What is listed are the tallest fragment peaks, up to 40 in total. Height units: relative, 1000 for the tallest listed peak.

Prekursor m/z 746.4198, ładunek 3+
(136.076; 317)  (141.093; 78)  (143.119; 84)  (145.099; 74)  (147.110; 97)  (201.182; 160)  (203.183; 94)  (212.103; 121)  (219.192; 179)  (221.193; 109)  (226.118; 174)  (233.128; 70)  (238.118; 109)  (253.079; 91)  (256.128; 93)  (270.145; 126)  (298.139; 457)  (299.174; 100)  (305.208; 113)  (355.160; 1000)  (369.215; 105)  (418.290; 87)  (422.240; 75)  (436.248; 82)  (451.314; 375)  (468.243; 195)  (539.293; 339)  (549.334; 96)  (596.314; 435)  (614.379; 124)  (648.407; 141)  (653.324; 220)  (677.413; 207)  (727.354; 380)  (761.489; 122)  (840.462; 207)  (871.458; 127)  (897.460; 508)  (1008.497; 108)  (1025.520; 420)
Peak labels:
451.314: y1
840.462: y4
436.248: b1
549.334: b2
648.407: b3
761.489: b4
136.076: immonium Y
305.208: tag ion
Call: [+304.2054]-MIVLVDGTYTPYEK[+304.2054]
Confidence in the match: good
Modified residues: an iTRAQ 8-plex tag on the N-terminus and an iTRAQ 8-plex tag on K14
Precursor error: +4.5 ppm
Explained intensity: 18%
Protein match: Uncharacterized protein (C7M84_003251, A0A423TNP4)
Neutral mass: 2236.238 Da

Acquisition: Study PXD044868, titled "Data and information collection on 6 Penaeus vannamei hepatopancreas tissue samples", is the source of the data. The sample was prepared from Penaeus vannamei. Recorded for this sample: material: hepatopancreas; treatment: white spot syndrome virus infection; time: 12 h post infection. Protease for the digest: trypsin. Instrument: Q Exactive HF.